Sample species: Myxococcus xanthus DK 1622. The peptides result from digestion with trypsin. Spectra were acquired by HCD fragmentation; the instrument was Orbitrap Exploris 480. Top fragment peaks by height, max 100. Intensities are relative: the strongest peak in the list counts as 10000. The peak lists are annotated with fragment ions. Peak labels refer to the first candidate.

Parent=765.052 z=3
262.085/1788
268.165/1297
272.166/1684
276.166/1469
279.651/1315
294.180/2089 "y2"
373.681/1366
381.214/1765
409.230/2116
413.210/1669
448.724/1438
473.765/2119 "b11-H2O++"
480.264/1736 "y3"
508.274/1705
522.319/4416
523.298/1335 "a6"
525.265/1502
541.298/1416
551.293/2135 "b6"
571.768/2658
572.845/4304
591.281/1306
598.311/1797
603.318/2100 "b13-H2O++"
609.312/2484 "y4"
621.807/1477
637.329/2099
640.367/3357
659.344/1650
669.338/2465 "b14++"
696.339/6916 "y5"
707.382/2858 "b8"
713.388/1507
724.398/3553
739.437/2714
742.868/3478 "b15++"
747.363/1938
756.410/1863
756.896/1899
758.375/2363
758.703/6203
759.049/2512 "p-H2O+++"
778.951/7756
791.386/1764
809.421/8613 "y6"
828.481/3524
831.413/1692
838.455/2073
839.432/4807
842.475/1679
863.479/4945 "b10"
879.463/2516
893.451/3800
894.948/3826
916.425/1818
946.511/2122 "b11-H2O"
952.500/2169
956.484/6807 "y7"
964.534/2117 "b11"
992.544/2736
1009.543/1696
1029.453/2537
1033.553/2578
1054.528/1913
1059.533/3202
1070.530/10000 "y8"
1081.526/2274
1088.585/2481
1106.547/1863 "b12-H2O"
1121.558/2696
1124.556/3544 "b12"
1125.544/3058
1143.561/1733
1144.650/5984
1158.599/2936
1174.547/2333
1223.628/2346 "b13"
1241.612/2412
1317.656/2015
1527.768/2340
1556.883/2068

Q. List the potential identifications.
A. VSGGLHGVGVTC(cam)VNFLSEWFK
Probability correct: 99%
Likely also present: SPTLAAVVPLSDPGLELLPIHR [z=3] - 522.319 = y4 | 541.298 = b6 | 640.367 = b7 | 739.437 = b8 | 1556.883 = y14